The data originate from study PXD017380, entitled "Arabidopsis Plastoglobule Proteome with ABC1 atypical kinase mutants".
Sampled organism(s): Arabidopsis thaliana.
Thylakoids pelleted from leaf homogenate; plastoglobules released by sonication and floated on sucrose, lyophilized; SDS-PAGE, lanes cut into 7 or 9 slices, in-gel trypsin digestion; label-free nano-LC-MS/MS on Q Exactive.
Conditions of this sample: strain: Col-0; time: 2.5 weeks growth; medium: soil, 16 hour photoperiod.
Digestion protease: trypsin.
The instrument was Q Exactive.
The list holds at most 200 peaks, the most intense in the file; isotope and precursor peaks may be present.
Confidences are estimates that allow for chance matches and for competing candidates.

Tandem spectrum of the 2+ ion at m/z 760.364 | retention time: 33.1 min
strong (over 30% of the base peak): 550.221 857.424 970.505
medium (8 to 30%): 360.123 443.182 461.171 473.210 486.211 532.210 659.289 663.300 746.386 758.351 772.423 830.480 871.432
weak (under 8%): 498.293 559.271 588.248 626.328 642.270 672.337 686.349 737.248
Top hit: VVIADC[Propionamide]GQLPM[Oxidation]SEA
How sure: 0.35
Other contenders: VVIADC[Propionamide]GQLP[Oxidation]MSEA [0.05]
Explained peaks under the best match: 461.171: int(PM[Oxidation]SE), 498.293: b(5), 532.210: y(5)-H2O, 550.221: y(5), 663.300: y(6), 672.337: b(6), 857.424: b(8), 970.505: b(9)